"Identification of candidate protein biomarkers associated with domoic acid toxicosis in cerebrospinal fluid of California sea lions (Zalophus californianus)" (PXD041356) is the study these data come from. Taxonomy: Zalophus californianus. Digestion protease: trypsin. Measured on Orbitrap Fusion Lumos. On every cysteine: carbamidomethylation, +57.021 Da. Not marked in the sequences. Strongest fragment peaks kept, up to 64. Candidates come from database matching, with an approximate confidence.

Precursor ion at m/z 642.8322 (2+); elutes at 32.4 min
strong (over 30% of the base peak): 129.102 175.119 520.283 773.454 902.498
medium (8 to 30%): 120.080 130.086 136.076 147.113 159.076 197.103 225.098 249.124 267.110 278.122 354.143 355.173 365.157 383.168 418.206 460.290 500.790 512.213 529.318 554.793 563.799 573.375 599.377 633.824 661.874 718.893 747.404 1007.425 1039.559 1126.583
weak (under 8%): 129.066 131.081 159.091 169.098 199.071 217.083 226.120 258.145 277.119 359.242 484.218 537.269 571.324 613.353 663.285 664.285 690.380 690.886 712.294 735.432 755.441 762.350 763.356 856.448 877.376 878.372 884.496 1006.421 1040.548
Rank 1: SASHEEAITALR (very high)
Chemical formula: C53H89N17O20 | Theoretical neutral mass: 1283.6470 Da | Explained intensity: 58% | Bond coverage: 8 of 11 | Organism: Zalophus californianus | Precursor neutral mass: 1283.650 Da
Annotation:
902.498 y8
773.454 y7
520.283 y9(2+)
175.119 y1
563.799 y10(2+)
225.098 internal-SH
633.824 parent-18(2+)
512.213 b5
355.173 a4
573.375 y5
383.168 b4
460.290 y4
1039.559 y9
365.157 b4-18
354.143 internal-SHE
1126.583 y10
159.076 b2
197.103 internal-SH-28
554.793 y10-18(2+)
267.110 internal-HE
131.081 a2
484.218 a5
712.294 b7
884.496 y8-18
359.242 y3
755.441 y7-18